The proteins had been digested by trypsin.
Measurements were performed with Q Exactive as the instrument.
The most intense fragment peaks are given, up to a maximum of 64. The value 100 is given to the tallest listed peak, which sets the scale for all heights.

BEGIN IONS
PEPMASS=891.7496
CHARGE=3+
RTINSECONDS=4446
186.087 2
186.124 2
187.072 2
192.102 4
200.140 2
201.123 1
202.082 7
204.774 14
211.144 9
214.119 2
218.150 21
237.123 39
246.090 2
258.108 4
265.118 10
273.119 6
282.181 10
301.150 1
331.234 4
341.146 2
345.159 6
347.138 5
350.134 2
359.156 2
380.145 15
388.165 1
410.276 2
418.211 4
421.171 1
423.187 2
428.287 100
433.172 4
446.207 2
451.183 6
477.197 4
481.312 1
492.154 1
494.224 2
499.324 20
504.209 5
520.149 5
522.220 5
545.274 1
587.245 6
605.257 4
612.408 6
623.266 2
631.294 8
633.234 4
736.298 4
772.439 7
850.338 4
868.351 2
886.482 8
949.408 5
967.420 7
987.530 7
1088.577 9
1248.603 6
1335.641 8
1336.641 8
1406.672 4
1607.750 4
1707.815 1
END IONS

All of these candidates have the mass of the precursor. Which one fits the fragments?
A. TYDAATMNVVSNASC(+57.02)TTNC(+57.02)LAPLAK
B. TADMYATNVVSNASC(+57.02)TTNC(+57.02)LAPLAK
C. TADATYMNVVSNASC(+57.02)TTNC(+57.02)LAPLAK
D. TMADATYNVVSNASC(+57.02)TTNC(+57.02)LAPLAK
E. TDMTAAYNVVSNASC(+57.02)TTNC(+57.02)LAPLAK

A, that is, TYDAATMNVVSNASC(+57.02)TTNC(+57.02)LAPLAK. In terms of matched b and y ions, the counts are 20 for A, 15 for B, 17 for C, 15 for D and 15 for E.

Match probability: 0.99
Ion assignments: 428.287 y4+, 237.123 a2+, 218.150 y2+, 499.324 y5+, 380.145 b3+, 282.181 internal-LAP, 265.118 b2+, 211.144 internal-PL, 1088.577 y10+, 1336.641 y12+ 13C, 1335.641 y12+, 886.482 y8+, 967.420 b9+, 202.082 internal-SN, 987.530 y9+, 772.439 y7+, 451.183 b4+, 273.119 internal-SNA, 612.408 y6+, 1248.603 y11+, 345.159 internal-MNV, 347.138 internal-TMN, 949.408 b9-H2O+, 522.220 b5+, 504.209 b5-H2O+, 258.108 internal-DAA, 605.257 b6-H2O+, 1406.672 y13+, 1607.750 y15+, 331.234 y3+, 433.172 b4-H2O+, 736.298 b7-H2O+, 850.338 b8-H2O+, 446.207 internal-TMNV, 200.140 y2-H2O+, 186.124 internal-NV-CO, 410.276 y4-H2O+, 868.351 b8+, 359.156 internal-DAAT, 494.224 a5+, 246.090 internal-MN, 423.187 a4+, 187.072 internal-DA, 350.134 internal-YDA, 186.087 internal-NA, 214.119 internal-NV, 623.266 b6+, 388.165 internal-NC(+57.02)L, 301.150 internal-VSN, 201.123 y2-NH3+, 421.171 internal-YDAA